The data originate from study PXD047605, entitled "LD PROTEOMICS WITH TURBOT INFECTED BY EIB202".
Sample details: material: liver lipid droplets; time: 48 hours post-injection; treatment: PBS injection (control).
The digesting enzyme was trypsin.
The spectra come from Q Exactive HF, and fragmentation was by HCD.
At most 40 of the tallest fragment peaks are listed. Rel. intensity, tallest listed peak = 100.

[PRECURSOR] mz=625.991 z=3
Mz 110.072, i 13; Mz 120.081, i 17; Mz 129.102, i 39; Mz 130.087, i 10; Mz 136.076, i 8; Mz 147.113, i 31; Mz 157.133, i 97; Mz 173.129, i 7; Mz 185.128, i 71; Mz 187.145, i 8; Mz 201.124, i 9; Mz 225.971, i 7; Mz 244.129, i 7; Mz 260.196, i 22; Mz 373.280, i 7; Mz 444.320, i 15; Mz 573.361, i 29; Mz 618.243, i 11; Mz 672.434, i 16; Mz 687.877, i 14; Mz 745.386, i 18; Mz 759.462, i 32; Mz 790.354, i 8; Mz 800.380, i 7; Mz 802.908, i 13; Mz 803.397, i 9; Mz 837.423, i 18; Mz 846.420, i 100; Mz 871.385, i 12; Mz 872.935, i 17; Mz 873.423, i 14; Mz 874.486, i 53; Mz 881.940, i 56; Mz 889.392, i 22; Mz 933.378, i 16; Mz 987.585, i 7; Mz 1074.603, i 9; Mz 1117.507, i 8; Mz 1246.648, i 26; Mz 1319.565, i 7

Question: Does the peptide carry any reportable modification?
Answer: No.

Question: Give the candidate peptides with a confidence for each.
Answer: LASDDKGDSLDSVEALIK (prob. 99%)

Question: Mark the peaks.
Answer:
129.102 → y1-H2O
130.087 → y1-NH3
147.113 → y1
157.133 → a2
173.129 → int. SL-CO
185.128 → b2
187.145 → y3²⁺
201.124 → int. SL
244.129 → int. DK
260.196 → y2
373.280 → y3
444.320 → y4
573.361 → y5
672.434 → y6
687.877 → y13²⁺
745.386 → y14²⁺
759.462 → y7
800.380 → b16-NH3²⁺
802.908 → y15²⁺
837.423 → y16-H2O²⁺
846.420 → y16²⁺
871.385 → b9-H2O
872.935 → y17-H2O²⁺
873.423 → y17-NH3²⁺
874.486 → y8
881.940 → y17²⁺
889.392 → b9
987.585 → y9
1074.603 → y10
1117.507 → b11
1246.648 → y12